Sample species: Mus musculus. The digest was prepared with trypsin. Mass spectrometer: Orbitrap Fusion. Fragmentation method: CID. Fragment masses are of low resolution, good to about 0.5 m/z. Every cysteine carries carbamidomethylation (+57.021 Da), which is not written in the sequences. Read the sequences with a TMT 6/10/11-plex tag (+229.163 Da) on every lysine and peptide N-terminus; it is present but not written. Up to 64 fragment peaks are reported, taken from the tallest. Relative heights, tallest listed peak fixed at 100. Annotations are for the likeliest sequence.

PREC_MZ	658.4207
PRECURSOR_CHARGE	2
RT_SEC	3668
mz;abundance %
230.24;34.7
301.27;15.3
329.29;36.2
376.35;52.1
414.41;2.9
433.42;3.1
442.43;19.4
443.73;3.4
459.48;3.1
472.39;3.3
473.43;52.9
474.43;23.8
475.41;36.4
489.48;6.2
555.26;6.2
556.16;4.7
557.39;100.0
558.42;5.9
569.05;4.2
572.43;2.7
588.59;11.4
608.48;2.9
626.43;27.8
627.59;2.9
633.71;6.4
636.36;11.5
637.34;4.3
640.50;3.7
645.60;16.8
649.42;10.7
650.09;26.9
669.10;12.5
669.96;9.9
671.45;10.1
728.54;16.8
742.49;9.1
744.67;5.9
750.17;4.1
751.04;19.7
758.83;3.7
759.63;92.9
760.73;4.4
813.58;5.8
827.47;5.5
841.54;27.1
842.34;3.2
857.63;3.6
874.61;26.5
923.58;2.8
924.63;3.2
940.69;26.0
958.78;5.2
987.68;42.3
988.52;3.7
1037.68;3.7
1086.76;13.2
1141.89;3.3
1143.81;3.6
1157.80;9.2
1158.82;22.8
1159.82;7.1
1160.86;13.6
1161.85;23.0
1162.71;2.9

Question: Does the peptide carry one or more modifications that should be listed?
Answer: Nope.

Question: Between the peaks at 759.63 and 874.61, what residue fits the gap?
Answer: Observed 114.98, residue mass 115.03, matched to aspartate (D).

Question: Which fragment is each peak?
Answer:
ion	m/z
y1 +K	376.35
y2 +V	475.41
y3 +I	588.59
y4 +G	645.60
y5 +N	759.63
y6 +D	874.61
y7 +I	987.68
b1 +V	329.29
b2 +I	442.43
b3 +D	557.39
b4 +N	671.45
b5 +G	728.54
b6 +I	841.54
b7 +V	940.69
y5-NH3	742.49
y6-NH3	857.63
b7-NH3	923.58
a1	301.27
a2	414.41
a6	813.58
p-H2O++	649.42
b3 M+1	558.42
y5 M+1	760.73
y7 M+1	988.52

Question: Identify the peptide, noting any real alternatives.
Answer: VIDNGIVK (confident)

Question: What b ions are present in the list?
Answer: b1, b2, b3, b4, b5, b6 and b7.